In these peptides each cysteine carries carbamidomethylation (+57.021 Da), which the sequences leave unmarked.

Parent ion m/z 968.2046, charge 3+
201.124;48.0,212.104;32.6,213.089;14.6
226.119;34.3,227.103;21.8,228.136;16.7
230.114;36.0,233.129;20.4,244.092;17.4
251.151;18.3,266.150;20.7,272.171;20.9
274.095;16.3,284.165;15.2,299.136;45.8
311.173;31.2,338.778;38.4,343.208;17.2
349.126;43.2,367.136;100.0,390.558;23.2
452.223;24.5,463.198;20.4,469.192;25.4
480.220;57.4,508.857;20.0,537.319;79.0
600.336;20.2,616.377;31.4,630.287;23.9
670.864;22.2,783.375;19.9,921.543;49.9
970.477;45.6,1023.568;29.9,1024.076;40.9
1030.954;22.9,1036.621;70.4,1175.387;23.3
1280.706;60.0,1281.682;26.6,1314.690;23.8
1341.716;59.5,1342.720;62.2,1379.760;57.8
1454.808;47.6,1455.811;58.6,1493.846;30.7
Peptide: TQSLVEAQPNVDKLVEDHLAVQSLIR (60%) / another sequence or form (40%)
Neutral mass: 2901.592 Da
Annotation:
- 1036.621: y9
- 1280.706: y11
- 1379.760: y12
- 299.136: b3-H2O
- 1024.076: y18++ iso1
- 230.114: b2
- 212.104: b2-H2O
- 616.377: y5
- 311.173: internal-PNV
- 1023.568: y18++
- 213.089: b2-NH3
Another precursor seems to contribute: DNHLLGTFDLTGIPPAPR/2 at m/z 967.52, with y2 272.171, y3 343.208, b3 367.136, b4 480.220, y13 1341.716

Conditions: Species in the dataset: Rattus norvegicus and Cavia porcellus. The sample: run type: fraction series; material: cochlea (whole tissue); health: healthy; extract: SDS-PAGE in-gel trypsin digest; fraction: gel slice 3. enzyme=trypsin. Instrument: Q Exactive (fragmentation by HCD).